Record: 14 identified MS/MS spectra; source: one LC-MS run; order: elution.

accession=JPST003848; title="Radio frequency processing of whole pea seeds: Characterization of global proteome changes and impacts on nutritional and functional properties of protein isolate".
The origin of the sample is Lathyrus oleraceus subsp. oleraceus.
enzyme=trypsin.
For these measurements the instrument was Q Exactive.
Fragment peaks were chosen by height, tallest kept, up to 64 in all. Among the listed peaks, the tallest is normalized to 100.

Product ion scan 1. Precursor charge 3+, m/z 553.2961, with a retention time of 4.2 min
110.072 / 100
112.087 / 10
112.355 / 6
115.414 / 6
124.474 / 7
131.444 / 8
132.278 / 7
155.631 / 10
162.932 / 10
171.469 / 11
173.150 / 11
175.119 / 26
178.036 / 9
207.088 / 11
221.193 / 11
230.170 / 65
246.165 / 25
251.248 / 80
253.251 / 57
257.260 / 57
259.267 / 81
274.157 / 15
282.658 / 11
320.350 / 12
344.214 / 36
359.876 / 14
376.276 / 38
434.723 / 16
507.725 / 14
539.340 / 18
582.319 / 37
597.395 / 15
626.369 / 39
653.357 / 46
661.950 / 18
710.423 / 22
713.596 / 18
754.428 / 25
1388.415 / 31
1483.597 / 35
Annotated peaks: 376.276 [y1+], 539.340 [y2+], 626.369 [y3+], 754.428 [y4+], 344.214 [b1+], 582.319 [b3+], 653.357 [b4+], 282.658 [b3-H2O++], 110.072 [imm(H)], 230.170 [intact tag]
Suggested sequence: [TMT6plex]-NHTAHNQSYK[TMT6plex], probability 90%

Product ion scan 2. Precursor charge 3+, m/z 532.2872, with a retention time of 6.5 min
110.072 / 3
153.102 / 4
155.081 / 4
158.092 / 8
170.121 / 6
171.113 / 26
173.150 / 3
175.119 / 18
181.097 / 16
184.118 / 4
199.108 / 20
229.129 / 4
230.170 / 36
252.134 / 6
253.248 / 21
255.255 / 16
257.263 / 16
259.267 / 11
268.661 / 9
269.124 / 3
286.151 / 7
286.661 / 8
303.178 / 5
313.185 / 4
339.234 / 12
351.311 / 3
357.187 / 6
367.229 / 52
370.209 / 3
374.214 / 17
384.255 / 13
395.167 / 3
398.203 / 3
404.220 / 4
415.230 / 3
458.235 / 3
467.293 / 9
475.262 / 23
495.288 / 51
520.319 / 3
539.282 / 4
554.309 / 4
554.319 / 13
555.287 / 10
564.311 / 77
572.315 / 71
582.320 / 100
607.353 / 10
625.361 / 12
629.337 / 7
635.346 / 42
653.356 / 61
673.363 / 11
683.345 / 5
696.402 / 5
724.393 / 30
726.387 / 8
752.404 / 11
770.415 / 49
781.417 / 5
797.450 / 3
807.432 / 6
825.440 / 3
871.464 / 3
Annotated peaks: 175.119 [y1+], 303.178 [y3+], 374.214 [y4+], 475.262 [y5+], 572.315 [y6+], 286.661 [y6++], 673.363 [y7+], 770.415 [y8+], 871.464 [y9+], 367.229 [b1+], 184.118 [b1++], 495.288 [b2+], 582.320 [b3+], 653.356 [b4+], 724.393 [b5+], 825.440 [b6+], 158.092 [y1-NH3+], 229.129 [y2-NH3+], 286.151 [y3-NH3+], 357.187 [y4-NH3+], 458.235 [y5-NH3+], 554.309 [y6-H2O+], 555.287 [y6-NH3+], 752.404 [y8-H2O+], 564.311 [b3-H2O+], 635.346 [b4-H2O+], 807.432 [b6-H2O+], 404.220 [b6-H2O++], 339.234 [a1+], 467.293 [a2+], 554.319 [a3+], 625.361 [a4+], 696.402 [a5+], 797.450 [a6+], 171.113 [TP-CO internal], 181.097 [TP-H2O internal], 199.108 [TP internal], 398.203 [PTAGA internal], 110.072 [imm(H)], 230.170 [intact tag]
Suggested sequence: [TMT6plex]-HQSAATPTPTAGAR, probability 99%

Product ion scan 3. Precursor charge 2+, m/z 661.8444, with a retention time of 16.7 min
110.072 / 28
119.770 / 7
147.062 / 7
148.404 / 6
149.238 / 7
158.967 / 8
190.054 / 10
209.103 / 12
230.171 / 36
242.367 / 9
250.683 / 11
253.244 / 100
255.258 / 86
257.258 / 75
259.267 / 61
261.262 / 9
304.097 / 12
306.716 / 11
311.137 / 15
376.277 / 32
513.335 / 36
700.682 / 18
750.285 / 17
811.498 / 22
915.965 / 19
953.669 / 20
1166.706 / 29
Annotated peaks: 376.277 [y1+], 513.335 [y2+], 811.498 [y5+], 190.054 [b1+], 304.097 [b2+], 311.137 [b3-CH4SO+], 110.072 [imm(H)], 230.171 [intact tag]
Suggested sequence: [Acetyl]-M[Oxidation]NAHANLHK[TMT6plex], probability 99%

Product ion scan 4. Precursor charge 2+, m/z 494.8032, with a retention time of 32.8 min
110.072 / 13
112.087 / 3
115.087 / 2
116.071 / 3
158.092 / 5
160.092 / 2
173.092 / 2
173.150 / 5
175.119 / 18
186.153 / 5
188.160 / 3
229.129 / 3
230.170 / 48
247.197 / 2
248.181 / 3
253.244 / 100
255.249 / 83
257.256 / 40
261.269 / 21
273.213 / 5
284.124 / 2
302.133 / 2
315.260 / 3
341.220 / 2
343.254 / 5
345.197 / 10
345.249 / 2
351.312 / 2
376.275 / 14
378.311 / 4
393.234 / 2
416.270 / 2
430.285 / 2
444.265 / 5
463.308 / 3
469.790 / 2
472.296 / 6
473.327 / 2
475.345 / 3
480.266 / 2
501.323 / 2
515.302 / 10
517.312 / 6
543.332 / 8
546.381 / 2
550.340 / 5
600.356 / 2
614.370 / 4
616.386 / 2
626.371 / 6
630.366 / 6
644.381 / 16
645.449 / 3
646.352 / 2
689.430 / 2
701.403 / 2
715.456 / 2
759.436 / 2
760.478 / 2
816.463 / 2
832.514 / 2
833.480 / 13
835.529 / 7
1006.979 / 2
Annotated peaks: 175.119 [y1+], 517.312 [y5+], 646.352 [y6+], 343.254 [b1+], 472.296 [b2+], 543.332 [b3+], 644.381 [b4+], 158.092 [y1-NH3+], 229.129 [y2-NH3+], 626.371 [b4-H2O+], 315.260 [a1+], 616.386 [a4+], 112.087 [imm(R-NH3)], 230.170 [intact tag]
Suggested sequence: [TMT6plex]-LEATVAR, probability 90%

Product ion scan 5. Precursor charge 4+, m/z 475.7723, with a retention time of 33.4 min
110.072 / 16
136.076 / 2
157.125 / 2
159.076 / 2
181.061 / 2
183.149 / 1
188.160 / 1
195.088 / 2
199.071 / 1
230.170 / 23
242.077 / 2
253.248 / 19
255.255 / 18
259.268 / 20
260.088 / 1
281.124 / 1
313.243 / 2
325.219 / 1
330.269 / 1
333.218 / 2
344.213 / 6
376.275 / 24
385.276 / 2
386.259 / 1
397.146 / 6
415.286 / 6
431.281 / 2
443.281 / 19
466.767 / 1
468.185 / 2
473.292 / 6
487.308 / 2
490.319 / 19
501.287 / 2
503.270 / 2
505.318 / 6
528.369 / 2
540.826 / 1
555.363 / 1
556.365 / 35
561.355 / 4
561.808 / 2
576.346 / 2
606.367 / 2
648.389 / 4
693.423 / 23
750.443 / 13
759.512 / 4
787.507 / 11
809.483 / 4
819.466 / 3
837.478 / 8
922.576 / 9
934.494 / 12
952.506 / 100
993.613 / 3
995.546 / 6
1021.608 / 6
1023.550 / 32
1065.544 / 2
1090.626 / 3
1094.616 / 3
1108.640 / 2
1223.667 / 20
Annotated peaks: 376.275 [y1+], 505.318 [y2+], 606.367 [y3+], 787.507 [b3+], 1021.608 [b5+], 1108.640 [b6+], 1223.667 [b7+], 487.308 [y2-H2O+], 1090.626 [b6-H2O+], 759.512 [a3+], 993.613 [a5+], 136.076 [imm(Y)], 230.170 [intact tag]
Suggested sequence: [TMT6plex]-AK[TMT6plex]EYASDATEK[TMT6plex], probability 90%
Probable second peptide in the scan: [TMT6plex]-NVIHGSDAVESANK[TMT6plex] (4+), giving 443.281 [b2+], 490.319 [y2+], 556.365 [b3+], 561.355 [y3+], 648.389 [y4+], 693.423 [b4+], 750.443 [b5+], 837.478 [b6+], 952.506 [b7+]

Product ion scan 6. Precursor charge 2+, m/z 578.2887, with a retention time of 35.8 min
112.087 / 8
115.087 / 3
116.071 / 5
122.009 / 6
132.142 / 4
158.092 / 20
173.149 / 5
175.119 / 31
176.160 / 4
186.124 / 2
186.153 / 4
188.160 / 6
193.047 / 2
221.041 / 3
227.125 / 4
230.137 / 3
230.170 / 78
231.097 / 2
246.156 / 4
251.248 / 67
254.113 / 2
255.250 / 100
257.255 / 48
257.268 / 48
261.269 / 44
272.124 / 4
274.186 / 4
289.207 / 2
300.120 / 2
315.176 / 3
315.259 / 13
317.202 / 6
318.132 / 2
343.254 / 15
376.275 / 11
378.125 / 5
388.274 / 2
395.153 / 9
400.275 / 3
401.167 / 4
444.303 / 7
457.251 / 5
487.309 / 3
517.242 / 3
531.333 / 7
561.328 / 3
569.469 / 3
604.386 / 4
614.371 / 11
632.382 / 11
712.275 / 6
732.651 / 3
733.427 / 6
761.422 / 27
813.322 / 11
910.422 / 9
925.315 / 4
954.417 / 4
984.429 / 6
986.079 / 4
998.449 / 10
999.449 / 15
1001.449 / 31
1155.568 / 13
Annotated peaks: 175.119 [y1+], 246.156 [y2+], 395.153 [y3+], 712.275 [y6+], 813.322 [y7+], 343.254 [b1+], 444.303 [b2+], 531.333 [b3+], 632.382 [b4+], 761.422 [b5+], 910.422 [b6+], 158.092 [y1-NH3+], 378.125 [y3-NH3+], 614.371 [b4-H2O+], 315.259 [a1+], 604.386 [a4+], 733.427 [a5+], 1155.568 [p+], 300.120 [STE-H2O internal], 318.132 [STE internal], 112.087 [imm(R-NH3)], 230.170 [intact tag]
Suggested sequence: [+229.1629]-LTSTEC[+45.9877]AR, probability 90%

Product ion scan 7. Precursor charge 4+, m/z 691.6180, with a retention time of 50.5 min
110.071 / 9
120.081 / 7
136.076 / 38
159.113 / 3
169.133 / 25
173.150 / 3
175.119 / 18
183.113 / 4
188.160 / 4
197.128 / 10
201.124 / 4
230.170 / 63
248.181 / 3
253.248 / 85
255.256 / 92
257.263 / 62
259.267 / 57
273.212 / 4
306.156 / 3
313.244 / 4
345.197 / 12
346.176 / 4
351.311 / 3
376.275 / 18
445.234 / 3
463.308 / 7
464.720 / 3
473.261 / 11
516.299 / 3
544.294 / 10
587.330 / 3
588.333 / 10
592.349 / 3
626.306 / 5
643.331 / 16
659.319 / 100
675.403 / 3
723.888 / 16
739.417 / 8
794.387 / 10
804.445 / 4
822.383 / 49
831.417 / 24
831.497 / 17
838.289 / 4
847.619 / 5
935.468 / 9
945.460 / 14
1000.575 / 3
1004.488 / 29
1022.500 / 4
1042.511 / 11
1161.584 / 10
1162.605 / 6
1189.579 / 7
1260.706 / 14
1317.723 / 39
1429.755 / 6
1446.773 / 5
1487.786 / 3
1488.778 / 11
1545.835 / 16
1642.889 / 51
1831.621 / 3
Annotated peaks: 175.119 [y1+], 643.331 [y5+], 1260.706 [y8+], 1317.723 [y9+], 1446.773 [y10+], 723.888 [y10++], 1545.835 [y11+], 1642.889 [y12+], 345.197 [b1+], 473.261 [b2+], 544.294 [b3+], 659.319 [b4+], 822.383 [b5+], 935.468 [b6+], 1022.500 [b7+], 626.306 [y5-NH3+], 1429.755 [y10-NH3+], 1004.488 [b7-H2O+], 516.299 [a3+], 794.387 [a5+], 169.133 [VP-CO internal], 183.113 [IS-H2O internal], 197.128 [VP internal], 201.124 [IS internal], 306.156 [PAH internal], 675.403 [GPYK[TMT6plex] internal], 110.071 [imm(H)], 136.076 [imm(Y)], 230.170 [intact tag]
Suggested sequence: [TMT6plex]-DQADYISVPVEGPYK[TMT6plex]PAHYR, probability 99%

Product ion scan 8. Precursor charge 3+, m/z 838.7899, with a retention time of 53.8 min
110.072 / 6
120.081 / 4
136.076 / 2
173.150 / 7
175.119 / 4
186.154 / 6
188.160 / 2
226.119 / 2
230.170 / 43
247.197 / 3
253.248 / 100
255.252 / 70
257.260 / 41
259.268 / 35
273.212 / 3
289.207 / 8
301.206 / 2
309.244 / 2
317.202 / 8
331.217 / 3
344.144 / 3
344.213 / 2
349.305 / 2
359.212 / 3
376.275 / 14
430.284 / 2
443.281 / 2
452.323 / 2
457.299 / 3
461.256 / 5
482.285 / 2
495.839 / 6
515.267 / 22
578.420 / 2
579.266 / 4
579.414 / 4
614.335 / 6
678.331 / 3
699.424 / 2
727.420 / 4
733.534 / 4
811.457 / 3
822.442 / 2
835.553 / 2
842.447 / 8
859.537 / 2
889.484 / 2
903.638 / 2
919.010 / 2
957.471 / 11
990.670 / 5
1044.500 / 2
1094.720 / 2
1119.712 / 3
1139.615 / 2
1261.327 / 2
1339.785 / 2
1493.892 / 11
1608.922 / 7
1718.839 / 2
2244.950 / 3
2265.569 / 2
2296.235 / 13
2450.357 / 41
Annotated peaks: 376.275 [y1+], 733.534 [y2+], 903.638 [y4+], 452.323 [y4++], 990.670 [y5+], 495.839 [y5++], 1119.712 [y6+], 1493.892 [y10+], 1608.922 [y11+], 919.010 [y13++], 317.202 [b1+], 579.266 [b3+], 678.331 [b4+], 515.267 [b3-CH4SO+], 614.335 [b4-CH4SO+], 727.420 [b5-CH4SO+], 842.447 [b6-CH4SO+], 957.471 [b7-CH4SO+], 1044.500 [b8-CH4SO+], 289.207 [a1+], 230.170 [intact tag]
Suggested sequence: [TMT6plex]-SM[Oxidation]DVLDDSSSLESGIK[TMT6plex]K[TMT6plex], probability 90%

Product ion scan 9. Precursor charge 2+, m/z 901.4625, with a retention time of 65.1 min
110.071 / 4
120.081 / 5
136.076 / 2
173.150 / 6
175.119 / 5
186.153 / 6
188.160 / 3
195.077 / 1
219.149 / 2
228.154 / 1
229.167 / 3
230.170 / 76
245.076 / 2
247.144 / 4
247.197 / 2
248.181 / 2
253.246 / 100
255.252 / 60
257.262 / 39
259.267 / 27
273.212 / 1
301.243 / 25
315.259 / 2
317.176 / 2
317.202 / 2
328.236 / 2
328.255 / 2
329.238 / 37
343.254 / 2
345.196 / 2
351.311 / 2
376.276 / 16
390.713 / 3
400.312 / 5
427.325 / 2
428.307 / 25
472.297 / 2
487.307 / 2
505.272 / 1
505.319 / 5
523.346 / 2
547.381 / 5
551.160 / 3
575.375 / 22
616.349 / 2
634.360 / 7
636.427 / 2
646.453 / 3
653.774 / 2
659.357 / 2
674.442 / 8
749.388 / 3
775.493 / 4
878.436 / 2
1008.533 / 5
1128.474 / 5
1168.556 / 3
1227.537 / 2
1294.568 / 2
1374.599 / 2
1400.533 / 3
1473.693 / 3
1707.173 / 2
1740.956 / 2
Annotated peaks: 376.276 [y1+], 505.319 [y2+], 634.360 [y3+], 749.388 [y4+], 878.436 [y5+], 1128.474 [y7+], 1227.537 [y8+], 1374.599 [y9+], 329.238 [b1+], 428.307 [b2+], 575.375 [b3+], 674.442 [b4+], 775.493 [b5+], 1168.556 [b8+], 487.307 [y2-H2O+], 616.349 [y3-H2O+], 301.243 [a1+], 400.312 [a2+], 547.381 [a3+], 646.453 [a4+], 120.081 [imm(F)], 230.170 [intact tag]
Suggested sequence: [+229.1629]-VVFVTC[+45.9877]EDEEK[+229.1629], probability 90%

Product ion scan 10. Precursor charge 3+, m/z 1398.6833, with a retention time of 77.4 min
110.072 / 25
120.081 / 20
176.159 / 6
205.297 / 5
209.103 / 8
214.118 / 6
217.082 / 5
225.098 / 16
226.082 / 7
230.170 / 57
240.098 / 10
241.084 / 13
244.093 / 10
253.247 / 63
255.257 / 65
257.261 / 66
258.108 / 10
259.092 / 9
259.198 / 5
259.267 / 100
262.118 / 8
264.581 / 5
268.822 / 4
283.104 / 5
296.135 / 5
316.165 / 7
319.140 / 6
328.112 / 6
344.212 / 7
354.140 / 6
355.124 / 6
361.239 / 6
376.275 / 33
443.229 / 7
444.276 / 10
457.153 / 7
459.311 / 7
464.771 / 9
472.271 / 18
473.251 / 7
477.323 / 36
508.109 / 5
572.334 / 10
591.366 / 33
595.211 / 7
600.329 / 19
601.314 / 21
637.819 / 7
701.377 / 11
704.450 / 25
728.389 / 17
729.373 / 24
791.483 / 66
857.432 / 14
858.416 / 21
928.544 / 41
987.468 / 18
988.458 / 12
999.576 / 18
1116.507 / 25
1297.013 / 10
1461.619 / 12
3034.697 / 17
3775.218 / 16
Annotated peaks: 376.275 [y1+], 477.323 [y2+], 591.366 [y3+], 704.450 [y4+], 791.483 [y5+], 928.544 [y6+], 464.771 [y6++], 999.576 [y7+], 344.212 [b2+], 472.271 [b3+], 600.329 [b4+], 728.389 [b5+], 857.432 [b6+], 459.311 [y2-H2O+], 259.198 [a1+], 444.276 [a3+], 572.334 [a4+], 296.135 [AHS internal], 319.140 [GFN internal], 110.072 [imm(H)], 120.081 [imm(F)], 230.170 [intact tag]
Suggested sequence: [TMT6plex]-GGQQQEEESEEQNEGNSVLSGFNVEFLAHSLNTK[TMT6plex], probability 90%

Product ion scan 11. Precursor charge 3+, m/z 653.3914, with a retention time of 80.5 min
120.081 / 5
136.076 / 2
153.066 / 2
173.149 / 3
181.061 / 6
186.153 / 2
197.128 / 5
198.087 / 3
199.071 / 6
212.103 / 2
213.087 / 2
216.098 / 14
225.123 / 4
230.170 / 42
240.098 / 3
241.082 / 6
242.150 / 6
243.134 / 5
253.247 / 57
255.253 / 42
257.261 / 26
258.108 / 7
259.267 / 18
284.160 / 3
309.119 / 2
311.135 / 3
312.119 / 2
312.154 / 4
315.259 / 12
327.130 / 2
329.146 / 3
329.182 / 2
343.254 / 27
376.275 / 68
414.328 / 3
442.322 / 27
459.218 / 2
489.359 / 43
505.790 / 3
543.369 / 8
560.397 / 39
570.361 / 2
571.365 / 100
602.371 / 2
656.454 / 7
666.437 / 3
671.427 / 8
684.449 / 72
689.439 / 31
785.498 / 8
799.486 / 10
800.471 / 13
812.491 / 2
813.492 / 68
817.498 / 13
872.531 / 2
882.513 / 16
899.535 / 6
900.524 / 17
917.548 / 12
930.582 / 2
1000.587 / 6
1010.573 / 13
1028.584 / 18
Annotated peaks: 376.275 [y1+], 489.359 [y2+], 560.397 [y3+], 689.439 [y4+], 817.498 [y5+], 930.582 [y6+], 343.254 [b1+], 442.322 [b2+], 571.365 [b3+], 684.449 [b4+], 813.492 [b5+], 900.524 [b6+], 1028.584 [b7+], 671.427 [y4-H2O+], 799.486 [y5-H2O+], 800.471 [y5-NH3+], 666.437 [b4-H2O+], 882.513 [b6-H2O+], 1010.573 [b7-H2O+], 315.259 [a1+], 414.328 [a2+], 543.369 [a3+], 656.454 [a4+], 785.498 [a5+], 872.531 [a6+], 1000.587 [a7+], 198.087 [SQ-H2O internal], 216.098 [SQ internal], 225.123 [EL-H2O internal], 240.098 [QE-H2O internal], 242.150 [QL internal], 243.134 [EL internal], 258.108 [QE internal], 311.135 [QEA-H2O internal], 329.146 [QEA internal], 329.182 [SQL internal], 230.170 [intact tag]
Suggested sequence: [TMT6plex]-IVELESQLQEALK[TMT6plex], probability 99%

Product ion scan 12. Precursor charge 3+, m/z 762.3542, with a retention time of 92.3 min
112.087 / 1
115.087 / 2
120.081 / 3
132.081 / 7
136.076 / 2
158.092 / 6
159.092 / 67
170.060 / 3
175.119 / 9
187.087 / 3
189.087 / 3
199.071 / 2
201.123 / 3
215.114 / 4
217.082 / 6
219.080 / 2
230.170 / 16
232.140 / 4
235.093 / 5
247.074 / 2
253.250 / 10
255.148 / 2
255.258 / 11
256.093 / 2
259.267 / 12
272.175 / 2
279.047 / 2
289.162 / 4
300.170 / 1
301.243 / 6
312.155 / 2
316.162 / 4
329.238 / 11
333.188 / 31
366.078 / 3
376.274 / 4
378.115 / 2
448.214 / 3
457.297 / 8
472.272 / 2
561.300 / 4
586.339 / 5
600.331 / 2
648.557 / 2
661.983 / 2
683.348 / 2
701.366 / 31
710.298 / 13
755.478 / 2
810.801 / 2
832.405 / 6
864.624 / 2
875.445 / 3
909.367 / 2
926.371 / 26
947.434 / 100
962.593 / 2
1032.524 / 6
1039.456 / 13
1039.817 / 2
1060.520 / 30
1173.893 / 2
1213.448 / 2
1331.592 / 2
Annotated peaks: 175.119 [y1+], 232.140 [y2+], 333.188 [y3+], 448.214 [y4+], 561.300 [y5+], 710.298 [y6+], 926.371 [y8+], 1039.456 [y9+], 329.238 [b1+], 457.297 [b2+], 586.339 [b3+], 701.366 [b4+], 832.405 [b5+], 947.434 [b6+], 1060.520 [b7+], 158.092 [y1-NH3+], 215.114 [y2-NH3+], 316.162 [y3-NH3+], 301.243 [a1+], 1032.524 [a7+], 189.087 [SE-CO internal], 199.071 [SE-H2O internal], 201.123 [LS internal], 217.082 [SE internal], 219.080 [DM-CO internal], 247.074 [DM internal], 272.175 [LW-CO internal], 279.047 [EC[+45.9877] internal], 300.170 [LW internal], 366.078 [SEC[+45.9877] internal], 378.115 [C[+45.9877]ID internal], 112.087 [imm(R-NH3)], 159.092 [imm(W)], 230.170 [intact tag]
Suggested sequence: [+229.1629]-VQEDMDLWLSEC[+45.9877]IDTGR, probability 90%

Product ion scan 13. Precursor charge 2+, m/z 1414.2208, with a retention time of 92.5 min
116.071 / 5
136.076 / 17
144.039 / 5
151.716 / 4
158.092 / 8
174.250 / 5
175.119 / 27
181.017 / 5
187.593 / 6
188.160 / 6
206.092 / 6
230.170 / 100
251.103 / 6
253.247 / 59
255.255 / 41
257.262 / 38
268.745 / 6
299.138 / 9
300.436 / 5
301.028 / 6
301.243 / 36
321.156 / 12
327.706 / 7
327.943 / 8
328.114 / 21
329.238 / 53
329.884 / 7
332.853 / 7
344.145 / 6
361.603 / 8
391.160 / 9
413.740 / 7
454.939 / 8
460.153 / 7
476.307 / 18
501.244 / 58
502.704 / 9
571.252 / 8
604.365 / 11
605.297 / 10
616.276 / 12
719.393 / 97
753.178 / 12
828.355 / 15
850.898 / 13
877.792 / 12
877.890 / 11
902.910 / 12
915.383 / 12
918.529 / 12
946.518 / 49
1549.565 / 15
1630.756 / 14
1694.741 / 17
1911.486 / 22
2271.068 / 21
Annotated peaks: 175.119 [y1+], 501.244 [y3+], 616.276 [y4+], 828.355 [y6+], 915.383 [y7+], 329.238 [b1+], 476.307 [b2+], 604.365 [b3+], 719.393 [b4+], 946.518 [b6+], 158.092 [y1-NH3+], 321.156 [y2-NH3+], 301.243 [a1+], 918.529 [a6+], 328.114 [PDD internal], 391.160 [FQD internal], 136.076 [imm(Y)], 230.170 [intact tag]
Suggested sequence: [TMT6plex]-VFQDLNVGIVLDEGLASPDDYYR, probability 90%

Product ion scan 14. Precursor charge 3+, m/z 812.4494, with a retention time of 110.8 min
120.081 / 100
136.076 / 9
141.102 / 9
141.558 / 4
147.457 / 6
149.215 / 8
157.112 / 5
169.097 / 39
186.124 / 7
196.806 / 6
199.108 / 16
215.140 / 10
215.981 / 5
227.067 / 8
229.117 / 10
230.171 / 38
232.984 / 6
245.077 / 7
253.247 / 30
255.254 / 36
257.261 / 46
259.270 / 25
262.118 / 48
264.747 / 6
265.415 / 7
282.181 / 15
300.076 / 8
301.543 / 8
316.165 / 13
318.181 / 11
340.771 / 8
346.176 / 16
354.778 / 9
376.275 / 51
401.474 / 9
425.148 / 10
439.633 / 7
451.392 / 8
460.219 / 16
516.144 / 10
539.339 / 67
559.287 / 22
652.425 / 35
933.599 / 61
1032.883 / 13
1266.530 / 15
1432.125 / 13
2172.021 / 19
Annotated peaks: 376.275 [y1+], 539.339 [y2+], 652.425 [y3+], 933.599 [y6+], 199.108 [b2+], 346.176 [b3+], 460.219 [b4+], 559.287 [b5+], 318.181 [a3+], 141.102 [AP-CO internal], 169.097 [AP internal], 215.140 [IT internal], 227.067 [ED-H2O internal], 229.117 [VE internal], 245.077 [ED internal], 262.118 [FN internal], 282.181 [PAI internal], 120.081 [imm(F)], 136.076 [imm(Y)], 230.171 [intact tag]
Suggested sequence: [Acetyl]-GVFNVEDEITSVVAPAILYK[TMT6plex], probability 90%